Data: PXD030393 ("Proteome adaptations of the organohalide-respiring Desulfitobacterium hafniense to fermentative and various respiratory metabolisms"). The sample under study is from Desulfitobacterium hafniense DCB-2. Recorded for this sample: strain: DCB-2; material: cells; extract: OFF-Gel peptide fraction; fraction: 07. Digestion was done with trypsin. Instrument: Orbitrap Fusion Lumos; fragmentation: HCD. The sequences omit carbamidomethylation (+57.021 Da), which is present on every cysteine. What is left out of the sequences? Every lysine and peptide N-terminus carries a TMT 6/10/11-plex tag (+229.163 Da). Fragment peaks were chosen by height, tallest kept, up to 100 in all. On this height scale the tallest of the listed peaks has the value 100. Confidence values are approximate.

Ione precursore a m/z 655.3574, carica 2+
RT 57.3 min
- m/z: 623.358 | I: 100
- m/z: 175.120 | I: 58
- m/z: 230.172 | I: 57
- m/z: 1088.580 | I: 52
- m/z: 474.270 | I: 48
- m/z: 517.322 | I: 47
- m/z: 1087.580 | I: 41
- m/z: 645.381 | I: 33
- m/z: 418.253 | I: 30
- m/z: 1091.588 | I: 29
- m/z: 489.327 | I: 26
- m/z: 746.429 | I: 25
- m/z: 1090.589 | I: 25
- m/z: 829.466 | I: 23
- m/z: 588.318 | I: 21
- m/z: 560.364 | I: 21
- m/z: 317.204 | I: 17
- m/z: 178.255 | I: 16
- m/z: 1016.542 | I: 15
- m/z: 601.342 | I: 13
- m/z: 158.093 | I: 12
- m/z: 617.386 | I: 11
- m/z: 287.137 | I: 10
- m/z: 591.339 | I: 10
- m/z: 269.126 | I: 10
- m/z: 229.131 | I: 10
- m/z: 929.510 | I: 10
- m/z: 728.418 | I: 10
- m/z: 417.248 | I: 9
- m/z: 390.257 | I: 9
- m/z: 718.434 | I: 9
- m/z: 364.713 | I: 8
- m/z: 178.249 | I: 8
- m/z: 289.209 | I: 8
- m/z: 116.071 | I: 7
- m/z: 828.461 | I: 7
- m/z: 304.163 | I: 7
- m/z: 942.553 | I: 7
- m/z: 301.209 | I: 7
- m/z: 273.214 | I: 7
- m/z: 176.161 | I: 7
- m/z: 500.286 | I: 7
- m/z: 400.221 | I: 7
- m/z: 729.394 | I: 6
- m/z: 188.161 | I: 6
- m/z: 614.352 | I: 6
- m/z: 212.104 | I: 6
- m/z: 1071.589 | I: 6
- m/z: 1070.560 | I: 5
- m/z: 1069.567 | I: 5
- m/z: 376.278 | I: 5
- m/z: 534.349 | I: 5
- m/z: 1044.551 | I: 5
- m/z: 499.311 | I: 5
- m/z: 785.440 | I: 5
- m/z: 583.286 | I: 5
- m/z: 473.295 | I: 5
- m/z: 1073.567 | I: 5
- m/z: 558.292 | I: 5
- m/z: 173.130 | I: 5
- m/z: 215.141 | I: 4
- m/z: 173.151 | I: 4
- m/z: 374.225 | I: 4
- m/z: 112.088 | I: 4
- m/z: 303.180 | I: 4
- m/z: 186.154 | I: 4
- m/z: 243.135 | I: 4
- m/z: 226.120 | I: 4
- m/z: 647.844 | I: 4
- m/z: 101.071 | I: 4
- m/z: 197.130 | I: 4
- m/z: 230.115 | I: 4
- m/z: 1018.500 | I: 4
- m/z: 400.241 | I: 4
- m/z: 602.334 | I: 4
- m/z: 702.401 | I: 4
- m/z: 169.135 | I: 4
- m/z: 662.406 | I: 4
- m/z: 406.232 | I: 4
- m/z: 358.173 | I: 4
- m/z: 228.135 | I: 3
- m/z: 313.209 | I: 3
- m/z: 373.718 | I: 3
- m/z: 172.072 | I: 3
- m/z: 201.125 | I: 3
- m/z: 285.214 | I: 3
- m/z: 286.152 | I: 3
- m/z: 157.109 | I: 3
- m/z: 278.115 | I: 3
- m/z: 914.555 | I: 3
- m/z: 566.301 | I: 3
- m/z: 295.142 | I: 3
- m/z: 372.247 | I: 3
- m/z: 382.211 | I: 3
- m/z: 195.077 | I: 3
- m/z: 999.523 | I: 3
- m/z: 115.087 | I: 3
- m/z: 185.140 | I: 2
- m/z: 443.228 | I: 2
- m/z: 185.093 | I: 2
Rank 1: STVQTM[Oxidation]LER (near certain, 99%)
Modifications: oxidation on M6
Monoisotopic mass: 1308.6910 Da
Precursor mass error: +7.0 ppm
Share of listed intensity explained: 51%
Bond coverage: 8 of 8
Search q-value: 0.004
Peaks accounted for:
| m/z | ion |
|---|---|
| 175.120 | y1 |
| 304.163 | y2 |
| 417.248 | y3 |
| 317.204 | b1 |
| 418.253 | b2 |
| 517.322 | b3 |
| 645.381 | b4 |
| 746.429 | b5 |
| 157.109 | y1-H2O |
| 158.093 | y1-NH3 |
| 286.152 | y2-H2O |
| 287.137 | y2-NH3 |
| 400.221 | y3-NH3 |
| 500.286 | y4-CH4SO |
| 729.394 | y6-CH4SO |
| 828.461 | y7-CH4SO |
| 929.510 | y8-CH4SO |
| 400.241 | b2-H2O |
| 499.311 | b3-H2O |
| 728.418 | b5-H2O |
| 829.466 | b6-CH4SO |
| 942.553 | b7-CH4SO |
| 1071.589 | b8-CH4SO |
| 289.209 | a1 |
| 390.257 | a2 |
| 489.327 | a3 |
| 617.386 | a4 |
| 718.434 | a5 |
| 623.358 | p-CH4SO++ |
| 101.071 | immonium Q |
| 112.088 | immonium R-NH3 |
| 230.172 | cleaved tag |